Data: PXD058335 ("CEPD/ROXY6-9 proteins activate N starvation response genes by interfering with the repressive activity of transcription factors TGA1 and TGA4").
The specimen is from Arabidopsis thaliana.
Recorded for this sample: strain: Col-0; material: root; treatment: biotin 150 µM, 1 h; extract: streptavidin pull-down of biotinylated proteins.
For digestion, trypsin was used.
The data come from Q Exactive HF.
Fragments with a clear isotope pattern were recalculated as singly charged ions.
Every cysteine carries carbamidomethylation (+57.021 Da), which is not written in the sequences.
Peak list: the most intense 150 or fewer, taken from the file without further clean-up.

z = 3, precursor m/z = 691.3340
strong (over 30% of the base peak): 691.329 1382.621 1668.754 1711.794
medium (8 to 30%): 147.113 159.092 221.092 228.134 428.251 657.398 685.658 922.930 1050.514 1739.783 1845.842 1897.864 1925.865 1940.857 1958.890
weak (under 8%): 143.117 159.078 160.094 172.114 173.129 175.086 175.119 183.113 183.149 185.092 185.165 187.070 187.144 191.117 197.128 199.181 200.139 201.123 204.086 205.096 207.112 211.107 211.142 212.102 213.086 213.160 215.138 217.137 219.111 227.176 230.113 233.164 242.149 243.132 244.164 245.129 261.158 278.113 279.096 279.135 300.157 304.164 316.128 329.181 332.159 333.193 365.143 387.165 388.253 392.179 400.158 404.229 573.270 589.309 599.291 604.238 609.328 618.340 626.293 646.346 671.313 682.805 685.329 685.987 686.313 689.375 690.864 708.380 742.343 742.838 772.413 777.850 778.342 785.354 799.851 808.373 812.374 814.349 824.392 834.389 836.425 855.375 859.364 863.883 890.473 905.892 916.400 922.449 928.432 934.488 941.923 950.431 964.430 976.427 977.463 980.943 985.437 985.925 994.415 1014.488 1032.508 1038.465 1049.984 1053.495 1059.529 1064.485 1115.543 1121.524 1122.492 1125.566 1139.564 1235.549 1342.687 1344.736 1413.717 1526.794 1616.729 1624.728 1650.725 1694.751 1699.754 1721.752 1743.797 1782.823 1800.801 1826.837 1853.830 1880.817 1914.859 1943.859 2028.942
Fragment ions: no ion series assigned
Candidates: no reliable match